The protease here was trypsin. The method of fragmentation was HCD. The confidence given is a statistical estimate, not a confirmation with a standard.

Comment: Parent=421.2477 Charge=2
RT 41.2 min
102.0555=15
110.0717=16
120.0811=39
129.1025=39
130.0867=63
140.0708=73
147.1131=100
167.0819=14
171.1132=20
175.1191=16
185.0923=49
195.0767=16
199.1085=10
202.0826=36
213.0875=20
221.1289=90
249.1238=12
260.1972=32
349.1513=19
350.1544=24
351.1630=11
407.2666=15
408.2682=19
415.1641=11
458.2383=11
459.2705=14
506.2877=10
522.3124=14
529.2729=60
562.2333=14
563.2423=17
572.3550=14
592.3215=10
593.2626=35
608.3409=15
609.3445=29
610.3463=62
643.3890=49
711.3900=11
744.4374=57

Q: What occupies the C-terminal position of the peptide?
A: It is arginine (R).

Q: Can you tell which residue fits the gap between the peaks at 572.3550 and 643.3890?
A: The interval measures 71.0340 and matches alanine (A), residue mass 71.0371.

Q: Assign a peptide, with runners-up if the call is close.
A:
1) PTALANVR, 99%

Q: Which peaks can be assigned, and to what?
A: y7 at 744.4374; y6 at 643.3890; a2 at 171.1132; y1 at 175.1191; y5 at 572.3550; y4 at 459.2705; b2 at 199.1085

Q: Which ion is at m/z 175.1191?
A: At m/z 175.1191 the ion is y1, which denotes the last residue (R), charge 1+.

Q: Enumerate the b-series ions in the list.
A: b2.

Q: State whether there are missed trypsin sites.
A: No.

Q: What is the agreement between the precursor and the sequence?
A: The error is -1.1 ppm, given a calculated m/z of 421.2482.